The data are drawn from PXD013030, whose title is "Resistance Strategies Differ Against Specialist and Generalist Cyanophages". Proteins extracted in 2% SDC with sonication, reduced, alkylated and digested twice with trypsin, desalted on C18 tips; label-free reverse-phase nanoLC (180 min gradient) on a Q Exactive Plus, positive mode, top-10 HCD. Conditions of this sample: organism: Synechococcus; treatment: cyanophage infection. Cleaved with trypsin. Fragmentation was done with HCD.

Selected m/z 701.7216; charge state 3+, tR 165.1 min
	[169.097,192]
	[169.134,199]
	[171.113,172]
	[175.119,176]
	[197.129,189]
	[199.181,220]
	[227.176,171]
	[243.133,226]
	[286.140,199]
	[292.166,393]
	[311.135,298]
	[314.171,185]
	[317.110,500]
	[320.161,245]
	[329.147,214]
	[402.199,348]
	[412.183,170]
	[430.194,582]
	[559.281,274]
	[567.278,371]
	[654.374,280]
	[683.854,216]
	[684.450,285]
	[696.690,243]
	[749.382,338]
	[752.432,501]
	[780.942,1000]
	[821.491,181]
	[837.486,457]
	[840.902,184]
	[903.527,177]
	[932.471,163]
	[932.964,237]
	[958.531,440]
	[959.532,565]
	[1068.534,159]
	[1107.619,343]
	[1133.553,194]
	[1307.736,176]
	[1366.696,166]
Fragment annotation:
- y7, 821.49
- y10 +SQA, 1107.62
- y12 +SL, 1307.74
- y12++, 654.37
- y14++ +PV, 752.43
- y15++ +G, 780.94
- y16++ +I, 837.49
- b4, 317.11
- b5 +L, 430.19
- b5-H2O, 412.18
- a5, 402.20
Top hit: DSGGLIGPVSLSQAHPVLVEK
Posterior probability: 90%
Modified residues: none | Elemental formula: C93H155N25O30 | Share of listed intensity explained: 39% | Bond coverage: 7 of 20 | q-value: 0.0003 | Precursor neutral mass: 2102.143 Da | Residues whose order the peaks leave open: D1-G4, P8-V9, S10-L11, S12-A14, H15-K21